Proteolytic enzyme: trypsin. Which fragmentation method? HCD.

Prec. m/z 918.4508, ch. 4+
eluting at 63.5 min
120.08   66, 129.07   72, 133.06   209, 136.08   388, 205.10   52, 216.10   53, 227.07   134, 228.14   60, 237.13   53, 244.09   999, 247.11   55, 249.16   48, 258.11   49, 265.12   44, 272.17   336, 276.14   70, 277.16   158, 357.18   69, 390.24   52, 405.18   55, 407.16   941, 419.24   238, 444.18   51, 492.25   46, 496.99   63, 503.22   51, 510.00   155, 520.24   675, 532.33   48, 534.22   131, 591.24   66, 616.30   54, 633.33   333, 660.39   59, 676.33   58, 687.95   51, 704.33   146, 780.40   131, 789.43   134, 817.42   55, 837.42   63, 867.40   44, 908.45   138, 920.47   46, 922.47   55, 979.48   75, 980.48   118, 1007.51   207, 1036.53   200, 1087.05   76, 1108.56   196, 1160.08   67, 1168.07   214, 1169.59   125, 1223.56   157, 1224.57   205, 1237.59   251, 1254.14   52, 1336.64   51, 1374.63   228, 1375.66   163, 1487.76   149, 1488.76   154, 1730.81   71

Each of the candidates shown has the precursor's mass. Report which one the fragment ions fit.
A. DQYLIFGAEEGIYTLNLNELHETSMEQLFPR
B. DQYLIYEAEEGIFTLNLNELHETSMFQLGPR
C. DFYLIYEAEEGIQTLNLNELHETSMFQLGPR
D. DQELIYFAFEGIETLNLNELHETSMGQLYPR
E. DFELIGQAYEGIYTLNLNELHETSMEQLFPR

A, i.e. DQYLIFGAEEGIYTLNLNELHETSMEQLFPR.

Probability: 0.99
Fragment ions: 244.09 = b2 | 407.16 = b3 | 520.24 = b4 | 136.08 = imm. Y | 272.17 = y2 | 633.33 = b5 | 1237.59 = y10 | 419.24 = y3 | 1374.63 = y11 | 1168.07 = y19^2 | 1007.51 = y8 | 1224.57 = b11 13C | 1108.56 = y9 | 277.16 = internal YL | 1223.56 = b11 | 1488.76 = y12 13C | 1487.76 = y12 | 908.45 = b8 | 227.07 = b2-17 | 789.43 = y6 | 780.40 = b6 | 979.48 = y16^2 | 129.07 = internal GA | 1730.81 = y14 | 276.14 = internal FGA | 357.18 = internal LNE | 120.08 = imm. F | 837.42 = b7 | 228.14 = internal LN | 660.39 = y5 | 922.47 = y15^2 | 247.11 = internal YT-18 | 405.18 = internal FGAE | 616.30 = b5-17 | 237.13 = internal YT-28 | 216.10 = a2 | 205.10 = internal FG | 390.24 = internal YLI | 503.22 = b4-17 | 1336.64 = b12 | 258.11 = internal EQ | 249.16 = internal YL-28 | 532.33 = y4 | 492.25 = a4 | 920.47 = y7 | 265.12 = internal YT